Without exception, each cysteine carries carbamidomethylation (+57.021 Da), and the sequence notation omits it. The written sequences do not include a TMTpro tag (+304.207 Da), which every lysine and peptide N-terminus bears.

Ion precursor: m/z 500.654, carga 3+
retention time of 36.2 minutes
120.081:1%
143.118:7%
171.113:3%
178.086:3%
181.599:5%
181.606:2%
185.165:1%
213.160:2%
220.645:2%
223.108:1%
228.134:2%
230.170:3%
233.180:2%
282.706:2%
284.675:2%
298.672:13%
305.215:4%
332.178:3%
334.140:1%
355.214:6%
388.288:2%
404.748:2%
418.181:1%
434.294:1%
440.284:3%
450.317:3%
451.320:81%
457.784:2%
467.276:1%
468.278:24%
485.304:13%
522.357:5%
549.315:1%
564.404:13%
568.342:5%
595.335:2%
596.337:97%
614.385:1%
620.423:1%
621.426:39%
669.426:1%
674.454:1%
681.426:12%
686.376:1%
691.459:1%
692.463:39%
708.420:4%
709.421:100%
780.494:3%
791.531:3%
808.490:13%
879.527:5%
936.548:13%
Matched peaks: 143.118 int(VA-CO) | 171.113 int(VA) | 185.165 int(LV-CO) | 213.160 int(LV) | 228.134 int(VAG) | 282.706 y2 2+ | 305.215 whole tag | 434.294 y1-NH3 | 440.284 a1 | 451.320 y1 | 468.278 b1 | 564.404 y2 | 568.342 a2 | 596.337 b2 | 621.426 y3 | 674.454 y4-H2O | 681.426 a3 | 692.463 y4 | 709.421 b3 | 780.494 a4 | 791.531 y5 | 808.490 b4 | 879.527 b5 | 936.548 b6
Candidate sequences:
  YQLVAGIK (very strong)
Modified residues: only the fixed ones; Molecular formula: C58[13C]14H120N12[15N]4O17; Monoisotopic mass: 1498.9368 Da; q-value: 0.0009; Protein match: Cystatin E/M (Cst6, Q9D1B1); Residues: 79-86; Observed mass: 1498.940 Da; Order not fixed by the main ion series: none

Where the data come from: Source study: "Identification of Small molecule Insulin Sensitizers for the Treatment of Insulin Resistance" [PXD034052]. The material is from Mus musculus. The study develops a luminescence-based high-throughput assay for GLUT4 translocation and identifies a small-molecule insulin sensitizer that acts through Unc119 proteins, independently of PPAR. Proteomics samples were TMTpro 16-plex labelled, pooled and fractionated, so each run holds a mix of conditions. Experimental condition: multiplex: pooled TMTpro-16plex channels of mixed experimental conditions. Proteolysis was carried out with trypsin. Peptides were fragmented with HCD and the spectra were recorded on Orbitrap Eclipse.